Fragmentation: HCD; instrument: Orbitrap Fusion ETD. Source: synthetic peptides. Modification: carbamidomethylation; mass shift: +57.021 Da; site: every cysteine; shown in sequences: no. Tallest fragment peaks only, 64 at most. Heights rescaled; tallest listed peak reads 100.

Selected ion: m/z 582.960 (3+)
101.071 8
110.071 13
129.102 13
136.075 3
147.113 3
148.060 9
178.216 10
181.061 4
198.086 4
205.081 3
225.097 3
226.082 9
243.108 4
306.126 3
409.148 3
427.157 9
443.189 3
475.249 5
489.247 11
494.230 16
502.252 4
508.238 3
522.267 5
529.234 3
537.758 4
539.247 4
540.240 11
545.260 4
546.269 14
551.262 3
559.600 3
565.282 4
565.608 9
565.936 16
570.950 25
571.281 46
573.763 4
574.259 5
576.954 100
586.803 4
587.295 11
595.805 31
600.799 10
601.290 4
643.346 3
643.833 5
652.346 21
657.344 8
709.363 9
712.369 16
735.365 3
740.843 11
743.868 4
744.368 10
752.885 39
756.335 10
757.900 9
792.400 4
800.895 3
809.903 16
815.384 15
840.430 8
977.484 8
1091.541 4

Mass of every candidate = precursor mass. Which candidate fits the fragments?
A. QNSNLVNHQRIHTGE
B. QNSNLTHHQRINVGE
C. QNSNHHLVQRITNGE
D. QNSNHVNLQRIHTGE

A.

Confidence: firm, 99%
Ions assigned: {"576.95": "precursor-18^3", "752.89": "y13^2", "595.81": "y10^2", "652.35": "y11^2", "712.37": "y6", "809.90": "y14^2", "546.27": "y9^2", "110.07": "Imm-H", "540.24": "b5-17", "489.25": "y8^2", "587.30": "b10-18^2", "744.37": "y13-17^2", "226.08": "b2-17", "709.36": "y12^2", "427.16": "b4-17", "148.06": "y1", "840.43": "y7", "101.07": "a1", "977.48": "y8", "643.83": "b11-18^2", "502.25": "y13^3", "539.25": "b5-18", "243.11": "b2", "743.87": "y13-18^2", "586.80": "y10-18^2", "537.76": "y9-17^2", "1091.54": "y9", "306.13": "y3", "800.90": "y14-18^2", "443.19": "y4", "205.08": "y2", "643.35": "y11-18^2", "225.10": "b2-18"}